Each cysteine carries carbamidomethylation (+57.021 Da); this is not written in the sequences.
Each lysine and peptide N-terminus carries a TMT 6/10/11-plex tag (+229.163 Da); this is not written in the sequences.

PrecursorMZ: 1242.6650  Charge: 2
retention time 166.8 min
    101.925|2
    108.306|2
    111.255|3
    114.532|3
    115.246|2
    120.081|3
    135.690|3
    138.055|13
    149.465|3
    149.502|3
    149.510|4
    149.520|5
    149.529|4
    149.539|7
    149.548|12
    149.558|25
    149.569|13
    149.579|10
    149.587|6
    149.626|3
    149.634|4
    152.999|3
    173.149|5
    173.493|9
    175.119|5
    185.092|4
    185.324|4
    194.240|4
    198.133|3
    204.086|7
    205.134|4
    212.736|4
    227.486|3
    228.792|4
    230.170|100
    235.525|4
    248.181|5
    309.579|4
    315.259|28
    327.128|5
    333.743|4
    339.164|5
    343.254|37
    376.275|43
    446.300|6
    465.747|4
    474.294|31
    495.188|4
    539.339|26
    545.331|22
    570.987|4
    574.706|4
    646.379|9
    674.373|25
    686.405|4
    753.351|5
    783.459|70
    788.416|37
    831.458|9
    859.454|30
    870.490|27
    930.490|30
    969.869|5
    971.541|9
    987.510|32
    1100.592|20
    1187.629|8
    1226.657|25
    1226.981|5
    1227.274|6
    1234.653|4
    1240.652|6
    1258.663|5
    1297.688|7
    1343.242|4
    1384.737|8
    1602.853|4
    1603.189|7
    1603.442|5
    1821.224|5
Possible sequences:
#1 IMAENAAGISAPSATSPFYK | 0.99
PTMs: only the fixed ones
Chemical formula: C106[13C]8H180N24[15N]2O33S
Matched intensity: 71%
Cleavages seen: 17 of 19
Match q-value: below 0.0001
Precursor neutral mass: 2483.315 Da
Residues the ladder does not order: P12-A14
Fragment ions:
230.170	intact tag
783.459	y4+
376.275	y1+
343.254	b1+
788.416	b5+
987.510	b8+
474.294	b2+
859.454	b6+
930.490	b7+
315.259	a1+
870.490	y5+
539.339	y2+
1226.657	y9+
674.373	b4+
545.331	b3+
1100.592	b9+
831.458	a6+
646.379	a4+
971.541	y6+
1384.737	y11+
1187.629	b10+
1297.688	y10+
1240.652	b11-H2O+
446.300	a2+
1258.663	b11+
686.405	y3+
185.092	int. PS
120.081	imm. F

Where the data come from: This sample is of Sus scrofa domesticus origin. Recorded for this sample: strain: Large White; material: myocardial tissue. Protein cleavage by trypsin. The instrument was Orbitrap Fusion, and the fragmentation method was HCD.